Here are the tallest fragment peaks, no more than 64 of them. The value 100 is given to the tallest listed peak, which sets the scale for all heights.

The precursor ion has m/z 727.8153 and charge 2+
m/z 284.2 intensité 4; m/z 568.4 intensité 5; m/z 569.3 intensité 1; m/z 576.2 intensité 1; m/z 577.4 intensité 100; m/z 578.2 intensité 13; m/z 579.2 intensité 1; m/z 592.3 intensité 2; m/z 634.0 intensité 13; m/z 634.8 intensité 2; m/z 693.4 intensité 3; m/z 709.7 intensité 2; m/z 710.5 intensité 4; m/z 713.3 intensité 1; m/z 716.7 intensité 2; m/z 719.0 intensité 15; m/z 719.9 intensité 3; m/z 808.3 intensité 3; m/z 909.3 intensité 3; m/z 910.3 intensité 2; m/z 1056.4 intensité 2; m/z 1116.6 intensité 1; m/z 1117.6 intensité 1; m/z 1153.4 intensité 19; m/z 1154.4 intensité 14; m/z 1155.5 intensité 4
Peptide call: TSIPFTDDC[Carbamidomethyl]QDR
Est. probability: 99%
Elemental formula: C59H91N17O24S | Calculated mass: 1453.6144 Da | Explained intensity: 89% | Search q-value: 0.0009
Peak assignments:
ion	m/z
b3-H2O	284.2
y9-H2O 2+	568.4
y9 2+	577.4
y4	578.2
y4 isotope	579.2
y10 2+	634.0
y5	693.4
p-H2O 2+	719.0
y6	808.3
y7	909.3
y7 isotope	910.3
y8	1056.4
y9	1153.4
y9 isotope	1154.4

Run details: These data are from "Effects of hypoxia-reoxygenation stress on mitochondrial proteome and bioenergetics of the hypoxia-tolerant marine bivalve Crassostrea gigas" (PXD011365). Organism of origin: Magallana gigas. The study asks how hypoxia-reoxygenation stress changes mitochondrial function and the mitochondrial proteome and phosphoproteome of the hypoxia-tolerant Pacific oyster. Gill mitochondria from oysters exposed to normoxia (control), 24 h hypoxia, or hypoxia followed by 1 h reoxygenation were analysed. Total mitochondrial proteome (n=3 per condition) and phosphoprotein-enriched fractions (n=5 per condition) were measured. Experimental condition: material: gill mitochondria; extract: phosphoprotein-enriched mitochondrial proteins. Digest: trypsin. Fragmented by CID. Fragment m/z values are accurate only to about 0.5.